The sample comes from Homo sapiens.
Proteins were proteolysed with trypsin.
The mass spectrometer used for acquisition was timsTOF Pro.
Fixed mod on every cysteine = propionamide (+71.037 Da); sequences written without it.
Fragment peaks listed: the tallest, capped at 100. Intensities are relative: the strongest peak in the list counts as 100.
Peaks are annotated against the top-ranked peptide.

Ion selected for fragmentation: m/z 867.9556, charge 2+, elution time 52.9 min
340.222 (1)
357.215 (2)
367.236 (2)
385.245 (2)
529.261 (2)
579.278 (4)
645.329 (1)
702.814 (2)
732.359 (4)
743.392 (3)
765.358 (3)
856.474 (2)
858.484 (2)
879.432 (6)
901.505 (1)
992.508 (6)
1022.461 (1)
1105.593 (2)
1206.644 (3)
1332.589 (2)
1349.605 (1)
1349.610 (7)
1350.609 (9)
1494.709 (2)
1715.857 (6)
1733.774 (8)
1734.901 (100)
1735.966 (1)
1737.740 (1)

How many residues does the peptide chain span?
A total of 15 residues.

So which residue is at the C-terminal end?
Arginine (R).

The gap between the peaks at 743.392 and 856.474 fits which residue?
The difference is 113.082, which corresponds to leucine or isoleucine (L/I), residue mass 113.084.

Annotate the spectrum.
645.329 is y5, 732.359 is y6 +S, 879.432 is y7 +F, 992.508 is y8 +I, 1105.593 is y9 +I, 1206.644 is y10 +T, 357.215 is b3 +KID, 529.261 is b5 +GD, 743.392 is b7 +TI, 856.474 is b8 +I, 1734.901 is parent

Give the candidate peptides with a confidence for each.
KIDGDTIIFSNVQER
Conf.: confident
Could also be: none close
Probable second peptide in the scan: LLGTPTEEQWPSM[Oxidation]TK/2 at m/z 867.43, with 385.245 is b4, 579.278 is y5, 765.358 is y6, 1022.461 is y8, 1349.605 is y11